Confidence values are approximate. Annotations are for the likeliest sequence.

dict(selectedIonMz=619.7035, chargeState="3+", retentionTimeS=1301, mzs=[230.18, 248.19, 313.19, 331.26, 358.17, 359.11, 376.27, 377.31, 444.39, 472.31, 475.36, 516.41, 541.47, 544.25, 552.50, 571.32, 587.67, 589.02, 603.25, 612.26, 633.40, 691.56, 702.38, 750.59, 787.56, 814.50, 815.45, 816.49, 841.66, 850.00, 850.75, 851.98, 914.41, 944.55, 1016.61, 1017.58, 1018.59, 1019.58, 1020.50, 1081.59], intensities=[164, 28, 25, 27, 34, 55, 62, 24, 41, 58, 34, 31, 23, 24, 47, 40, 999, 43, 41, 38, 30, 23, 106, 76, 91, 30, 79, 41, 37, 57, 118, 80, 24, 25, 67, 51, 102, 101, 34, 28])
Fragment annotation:
y1 +K(tmt)	376.27
y2 +V	475.36
y4 +AS	633.40
y6 +PG	787.56
y7²⁺ +R	472.31
y13²⁺	750.59
b1 +(tmt)-Q	358.17
b5	702.38
b6 +L	815.45
b7 +V	914.41
b6 iso1	816.49
Best hit: (tmt)-QSGAELVRPGASVK(tmt), probability 0.99
Formula: C75[13C]8H143N21[15N]2O24 | Matched intensity: 21% | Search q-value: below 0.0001 | Precursor neutral mass: 1856.089 Da

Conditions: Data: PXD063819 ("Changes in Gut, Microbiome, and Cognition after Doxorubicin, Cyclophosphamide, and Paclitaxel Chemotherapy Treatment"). Organism(s): Mus musculus. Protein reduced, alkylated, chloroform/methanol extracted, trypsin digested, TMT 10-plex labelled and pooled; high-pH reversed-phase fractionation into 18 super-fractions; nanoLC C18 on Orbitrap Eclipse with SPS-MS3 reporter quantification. For digestion, trypsin was used. Run on Orbitrap Eclipse. The fragment scans are low resolution (about ±0.5 m/z).